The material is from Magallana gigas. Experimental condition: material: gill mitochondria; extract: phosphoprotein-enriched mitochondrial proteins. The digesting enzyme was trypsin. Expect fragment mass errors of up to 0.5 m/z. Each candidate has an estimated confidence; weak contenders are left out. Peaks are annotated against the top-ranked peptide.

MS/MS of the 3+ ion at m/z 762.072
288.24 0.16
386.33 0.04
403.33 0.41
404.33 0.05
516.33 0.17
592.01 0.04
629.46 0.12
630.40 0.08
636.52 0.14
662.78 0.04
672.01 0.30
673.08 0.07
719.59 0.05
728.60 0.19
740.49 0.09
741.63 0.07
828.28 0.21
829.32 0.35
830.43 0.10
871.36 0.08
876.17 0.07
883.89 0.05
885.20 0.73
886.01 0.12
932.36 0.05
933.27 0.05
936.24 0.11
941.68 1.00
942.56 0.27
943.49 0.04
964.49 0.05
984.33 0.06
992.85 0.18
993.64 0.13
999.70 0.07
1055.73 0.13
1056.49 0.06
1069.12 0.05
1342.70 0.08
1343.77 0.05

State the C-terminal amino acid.
That is arginine (R).

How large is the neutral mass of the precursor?
2283.194 Da, found by subtracting 1.00728 from the m/z and multiplying the difference by 3.

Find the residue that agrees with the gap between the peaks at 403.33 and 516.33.
For a gap of 113.00, the match is leucine or isoleucine (L/I), with residue mass 113.08.

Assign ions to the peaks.
288.24 y2 +LR, 403.33 y3 +D, 516.33 y4 +L, 629.46 y5 +I, 829.32 y7 +AE, 942.56 y8 +L, 936.24 y17(2+), 992.85 y18(2+) +I, 871.36 b8, 636.52 b12(2+), 1342.70 b13 +A, 672.01 b13(2+), 728.60 b14(2+) +L, 885.20 b17(2+) +AEI, 941.68 b18(2+) +L, 1055.73 b20(2+) +DL, 740.49 y6-H2O, 592.01 b11-H2O(2+), 662.78 b13-H2O(2+), 719.59 b14-H2O(2+), 876.17 b17-H2O(2+), 828.28 y15(2+) or b16(2+), 404.33 y3 M+1, 830.43 y7 M+1, 943.49 y8 M+1, 1343.77 b13 M+1

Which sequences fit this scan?
GENISELQDTIAALAEILDLR
Confidence: almost certain